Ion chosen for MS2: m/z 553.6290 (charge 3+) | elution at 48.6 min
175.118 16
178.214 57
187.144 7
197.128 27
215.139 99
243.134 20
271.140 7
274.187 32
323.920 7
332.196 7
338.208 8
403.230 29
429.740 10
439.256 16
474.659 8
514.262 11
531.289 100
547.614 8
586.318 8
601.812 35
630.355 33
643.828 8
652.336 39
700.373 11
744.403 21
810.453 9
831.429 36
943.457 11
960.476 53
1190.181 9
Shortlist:
- EILTK(+114.04)ESNVQEVR	99%
Modifications: a diglycine remnant of ubiquitin on K5
Calculated monoisotopic mass: 1657.8635 Da
Intensity explained: 79%
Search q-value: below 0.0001
Residues whose order the peaks leave open: E1-I2
Peak labels:
175.118,y1
215.139,a2
243.134,b2
274.187,y2
338.208,b3-18
403.230,y3
439.256,b4-18
514.262,y4-17
531.289,y4
586.318,internal LTK(+114.04)E
601.812,y9(2+)
630.355,y5
643.828,y10-17(2+)
652.336,y10(2+)
700.373,y11-17(2+)
744.403,y6
831.429,y7
943.457,y8-17
960.476,y8

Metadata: The sample comes from Homo sapiens. Protease for the digest: trypsin. Instrument and fragmentation method: Orbitrap Fusion Lumos, HCD.